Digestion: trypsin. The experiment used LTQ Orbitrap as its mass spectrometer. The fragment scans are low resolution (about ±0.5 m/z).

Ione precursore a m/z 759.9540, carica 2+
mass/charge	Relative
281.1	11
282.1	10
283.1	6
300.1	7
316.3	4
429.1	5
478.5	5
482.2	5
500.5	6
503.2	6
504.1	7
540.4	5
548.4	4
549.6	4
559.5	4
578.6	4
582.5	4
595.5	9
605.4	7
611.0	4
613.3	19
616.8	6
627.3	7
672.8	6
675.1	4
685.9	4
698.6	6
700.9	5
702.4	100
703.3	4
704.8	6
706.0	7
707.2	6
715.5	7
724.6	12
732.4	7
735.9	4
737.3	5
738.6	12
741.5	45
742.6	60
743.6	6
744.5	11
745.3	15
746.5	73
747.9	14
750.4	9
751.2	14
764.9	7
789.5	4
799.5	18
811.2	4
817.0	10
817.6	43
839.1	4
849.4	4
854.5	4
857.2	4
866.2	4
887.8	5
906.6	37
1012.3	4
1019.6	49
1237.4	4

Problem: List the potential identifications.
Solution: ALDTVLFGPPLLTR(+6.02) (confident)

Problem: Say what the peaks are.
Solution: y2 or b3-H2O 282.1; b3 300.1; b5-H2O 482.2; b6-H2O 595.5; y5 605.4; b6 613.3; y6 702.4; y6+i 703.3; y13(2+) 724.6; a7 732.4; prec-H2O(2+) 751.2; a8 789.5; b8-H2O 799.5; b8 817.6; y8 906.6; y9 1019.6

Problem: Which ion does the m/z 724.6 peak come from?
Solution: At m/z 724.6 the ion is y13(2+), which denotes the last 13 residues (LDTVLFGPPLLTR), charge 2+.

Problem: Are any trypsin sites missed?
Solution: No missed sites.

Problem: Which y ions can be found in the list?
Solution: y5, y6, y8, y9 and y13.

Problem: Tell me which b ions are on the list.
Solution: b3, b6 and b8.